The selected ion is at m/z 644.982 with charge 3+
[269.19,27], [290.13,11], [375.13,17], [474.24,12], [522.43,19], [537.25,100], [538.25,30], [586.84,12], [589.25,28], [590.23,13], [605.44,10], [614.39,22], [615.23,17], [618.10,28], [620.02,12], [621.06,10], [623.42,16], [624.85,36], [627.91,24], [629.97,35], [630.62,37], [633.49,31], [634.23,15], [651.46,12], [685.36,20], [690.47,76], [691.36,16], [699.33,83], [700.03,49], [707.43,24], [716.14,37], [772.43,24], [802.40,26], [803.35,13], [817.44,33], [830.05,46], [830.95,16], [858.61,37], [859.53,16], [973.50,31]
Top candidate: (cam)-C(cam)GDLEEELKNVTNNLK
Match confidence: 75%
Could also be: C(cam)GD(cam)LEEELKNVTNNLK (confidence 10%)
The site of the modification is ambiguous.
Precursor neutral mass: 1931.924 Da
What each peak is for the first candidate: 589.25 is y5; 802.40 is y7 +NV; 522.43 is y9++ +LK; 586.84 is y10++ +E; 651.46 is y11++ +E; 716.14 is y12++ +E; 772.43 is y13++ +L; 830.05 is y14++ +D; 858.61 is y15++ +G; 623.42 is b10++; 614.39 is b10-H2O++ or b5-H2O; 590.23 is y5 isotope; 803.35 is y7 isotope

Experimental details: Enzymatic digestion was performed using trypsin. Spectra were acquired by CID fragmentation. Expect fragment mass errors of up to 0.5 m/z.